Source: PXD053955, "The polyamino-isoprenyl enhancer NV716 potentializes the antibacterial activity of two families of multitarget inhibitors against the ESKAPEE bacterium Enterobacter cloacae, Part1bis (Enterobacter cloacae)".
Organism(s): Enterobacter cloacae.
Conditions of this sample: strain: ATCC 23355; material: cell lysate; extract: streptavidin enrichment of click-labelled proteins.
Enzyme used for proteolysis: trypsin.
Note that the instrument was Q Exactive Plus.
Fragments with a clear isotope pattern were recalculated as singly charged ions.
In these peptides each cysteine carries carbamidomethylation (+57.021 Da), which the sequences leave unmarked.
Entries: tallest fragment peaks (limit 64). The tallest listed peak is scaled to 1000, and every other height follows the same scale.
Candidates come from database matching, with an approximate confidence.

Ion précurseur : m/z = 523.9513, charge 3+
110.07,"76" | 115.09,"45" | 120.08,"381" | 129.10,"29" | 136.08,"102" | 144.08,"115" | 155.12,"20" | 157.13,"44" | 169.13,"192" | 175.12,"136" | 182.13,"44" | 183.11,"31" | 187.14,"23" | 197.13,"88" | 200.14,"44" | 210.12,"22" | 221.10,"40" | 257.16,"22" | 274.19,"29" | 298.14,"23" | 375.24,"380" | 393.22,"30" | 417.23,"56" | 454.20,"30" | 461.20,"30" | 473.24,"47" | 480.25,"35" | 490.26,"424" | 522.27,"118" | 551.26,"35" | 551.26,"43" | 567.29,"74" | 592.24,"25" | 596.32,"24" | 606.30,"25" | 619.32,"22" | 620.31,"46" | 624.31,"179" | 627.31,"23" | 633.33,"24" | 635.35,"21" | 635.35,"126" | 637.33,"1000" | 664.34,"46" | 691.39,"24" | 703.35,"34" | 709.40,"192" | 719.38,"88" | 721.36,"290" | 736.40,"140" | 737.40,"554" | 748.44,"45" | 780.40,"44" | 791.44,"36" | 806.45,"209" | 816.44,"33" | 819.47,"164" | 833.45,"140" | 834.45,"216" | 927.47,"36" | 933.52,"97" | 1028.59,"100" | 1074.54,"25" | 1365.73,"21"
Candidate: GGTTHLGLPVFN[Deamidated]TVR
Reliability: high
Chemical formula: C70H112N20O21; Monoisotopic mass: 1568.8311 Da; Precursor error: +0.6 ppm; Share of listed intensity explained: 71%; Bonds covered: 10 of 14; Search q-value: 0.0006; Order taken from the database: G1-H5
Fragment matches:
110.07: imm(H)
120.08: imm(F)
169.13: PV-CO internal
175.12: y1
197.13: PV internal
257.16: y2-NH3
274.19: y2
375.24: y3
417.23: y7^2+
454.20: b5
473.24: y4-NH3
490.26: y4
567.29: b6
596.32: a7
606.30: b7-H2O
619.32: y5-H2O
620.31: y5-NH3
624.31: b7
637.33: y5
709.40: a8
719.38: b8-H2O
736.40: y6
737.40: b8
806.45: a9
816.44: b9-H2O
833.45: y7
834.45: b9
933.52: b10